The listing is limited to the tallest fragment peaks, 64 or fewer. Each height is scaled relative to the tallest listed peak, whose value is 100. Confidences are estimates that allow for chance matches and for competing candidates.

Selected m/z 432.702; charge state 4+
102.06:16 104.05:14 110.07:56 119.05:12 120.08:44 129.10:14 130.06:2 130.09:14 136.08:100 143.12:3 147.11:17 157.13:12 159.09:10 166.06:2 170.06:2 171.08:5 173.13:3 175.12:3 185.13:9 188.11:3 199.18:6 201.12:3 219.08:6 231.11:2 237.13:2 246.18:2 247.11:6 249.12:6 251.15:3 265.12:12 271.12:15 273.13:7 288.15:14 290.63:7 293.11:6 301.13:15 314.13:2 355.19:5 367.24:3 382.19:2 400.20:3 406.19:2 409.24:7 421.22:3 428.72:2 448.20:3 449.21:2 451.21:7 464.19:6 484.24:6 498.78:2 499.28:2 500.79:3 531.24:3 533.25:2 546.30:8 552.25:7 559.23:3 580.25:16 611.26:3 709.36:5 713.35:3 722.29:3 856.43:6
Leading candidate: MRYEYEFYHYVK
Certainty: near certain, 99%
Modified residues: none
Chemical formula: C83H110N18O21S
Calculated mass: 1726.7814 Da
Protein: Uronyl 2-sulfotransferase (UST, Q9Y2C2)
Location: 341-352
Peak annotations:
102.06 → imm(E)
104.05 → imm(M)
110.07 → imm(H)
120.08 → imm(F)
129.10 → y1-H2O
130.09 → y1-NH3
136.08 → imm(Y)
147.11 → y1
246.18 → y2
265.12 → internal-YE-CO
271.12 → b2-NH3
273.13 → internal-YH-CO
288.15 → b2
290.63 → b4(2+)
293.11 → internal-YE
301.13 → internal-YH
355.19 → y5(2+)
400.20 → internal-HYV
409.24 → y3
428.72 → y6(2+)
448.20 → internal-FYH
451.21 → b3
464.19 → internal-YHY
484.24 → y7-H2O(2+)
546.30 → y4
552.25 → a4
580.25 → b4
611.26 → internal-FYHY
709.36 → y5
856.43 → y6

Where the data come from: The sample material stems from Homo sapiens. Sample details: material: cultured cells; method: SILAC triplex (light, medium, heavy), Q Exactive HCD DDA; mixed cell types: embryonic stem cells, embryonic stem cell-derived MSC, bone marrow-derived MSC; extract: cytosolic protein fraction; fraction: 8. The digesting enzyme was trypsin. Fragmentation: HCD.